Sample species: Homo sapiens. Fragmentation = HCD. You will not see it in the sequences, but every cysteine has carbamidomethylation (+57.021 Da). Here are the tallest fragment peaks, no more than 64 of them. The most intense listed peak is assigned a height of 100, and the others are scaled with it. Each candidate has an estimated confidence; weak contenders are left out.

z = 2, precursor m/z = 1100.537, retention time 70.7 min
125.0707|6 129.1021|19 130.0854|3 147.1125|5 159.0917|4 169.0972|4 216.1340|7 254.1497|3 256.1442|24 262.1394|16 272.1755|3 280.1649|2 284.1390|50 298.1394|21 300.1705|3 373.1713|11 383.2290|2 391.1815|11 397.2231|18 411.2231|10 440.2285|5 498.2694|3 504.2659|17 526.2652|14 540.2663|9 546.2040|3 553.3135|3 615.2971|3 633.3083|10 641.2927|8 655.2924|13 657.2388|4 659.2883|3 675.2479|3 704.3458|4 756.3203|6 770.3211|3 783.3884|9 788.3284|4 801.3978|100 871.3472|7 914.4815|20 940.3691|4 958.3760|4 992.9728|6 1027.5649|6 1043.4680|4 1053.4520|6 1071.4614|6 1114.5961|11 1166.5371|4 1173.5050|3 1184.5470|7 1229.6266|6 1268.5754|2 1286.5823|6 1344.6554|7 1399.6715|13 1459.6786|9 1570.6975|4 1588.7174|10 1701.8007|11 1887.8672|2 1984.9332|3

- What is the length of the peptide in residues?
  19 residues in total.

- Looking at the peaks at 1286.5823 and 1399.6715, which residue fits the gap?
  The spacing of 113.0892 matches leucine or isoleucine (L/I), whose residue mass is 113.0841.

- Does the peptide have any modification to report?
  No modification to report.

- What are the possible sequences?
  * SKPWLEDDDSLLPAEIEDK 99%

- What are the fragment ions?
  129.1021 y1-H2O, 130.0854 y1-NH3, 147.1125 y1, 159.0917 imm(W), 169.0972 int. PA, 216.1340 b2, 256.1442 int. PW-CO, 262.1394 y2, 272.1755 int. WL-CO, 284.1390 int. PW, 298.1394 int. PAE, 300.1705 int. WL, 373.1713 y3-H2O, 391.1815 y3, 397.2231 int. PWL, 411.2231 int. LPAE, 504.2659 y4, 526.2652 int. PWLE, 540.2663 int. PAEIE, 615.2971 y5-H2O, 633.3083 y5, 641.2927 int. PWLED, 655.2924 int. PAEIED, 704.3458 y6, 756.3203 int. PWLEDD, 783.3884 y7-H2O, 801.3978 y7, 914.4815 y8, 992.9728 y17^2+, 1027.5649 y9, 1114.5961 y10, 1173.5050 b10, 1229.6266 y11, 1268.5754 b11-H2O, 1286.5823 b11, 1344.6554 y12, 1399.6715 b12, 1459.6786 y13, 1570.6975 y14-H2O, 1588.7174 y14, 1701.8007 y15, 1887.8672 y16, 1984.9332 y17